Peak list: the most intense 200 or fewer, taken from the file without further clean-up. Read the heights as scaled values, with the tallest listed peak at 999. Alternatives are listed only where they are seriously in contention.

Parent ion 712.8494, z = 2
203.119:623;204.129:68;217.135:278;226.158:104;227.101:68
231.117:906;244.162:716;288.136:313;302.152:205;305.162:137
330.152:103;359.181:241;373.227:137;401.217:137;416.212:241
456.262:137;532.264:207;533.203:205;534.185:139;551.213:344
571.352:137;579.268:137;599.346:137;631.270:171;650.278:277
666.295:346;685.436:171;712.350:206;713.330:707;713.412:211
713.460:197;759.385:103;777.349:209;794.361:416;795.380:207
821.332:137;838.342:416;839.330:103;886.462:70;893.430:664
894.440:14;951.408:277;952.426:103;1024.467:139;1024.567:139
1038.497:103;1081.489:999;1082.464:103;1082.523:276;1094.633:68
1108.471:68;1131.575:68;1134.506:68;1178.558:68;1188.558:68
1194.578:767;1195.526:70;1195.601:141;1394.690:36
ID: VMIGMVQYSGDPK
Probability correct: 0.99
Modified residues: none | Elemental formula: C62H101N15O19S2 | Calculated monoisotopic mass: 1423.6840 Da | Share of listed intensity explained: 51% | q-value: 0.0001 | Neutral mass: 1423.684 Da | Residues whose order the peaks leave open: V1-M2, Y8-S9, G10-D11, P12-K13
Interpreted peaks: y10 (1081.49); b2 (231.12); y11 (1194.58); y2 (244.16); y8 (893.43); a2 (203.12); y7 (794.36); y6 (666.30); int(GMV) (288.14); y4 (416.21); y7-NH3 (777.35); b5 (532.26); int(MIG) (302.15); y9 (1024.47); a4 (373.23); b4 (401.22); b7 (759.39); y8 M+1 (894.44)

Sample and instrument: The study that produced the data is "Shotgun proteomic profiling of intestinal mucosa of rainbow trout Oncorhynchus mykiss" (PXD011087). organism=Oncorhynchus mykiss. The sample: material: posterior intestinal mucosa; treatment: mock exposure (sterile tryptic soya broth); time: 3 days post exposure; extract: FASP tryptic digest. Protease: trypsin. Mass spectrometer used: TripleTOF 5600.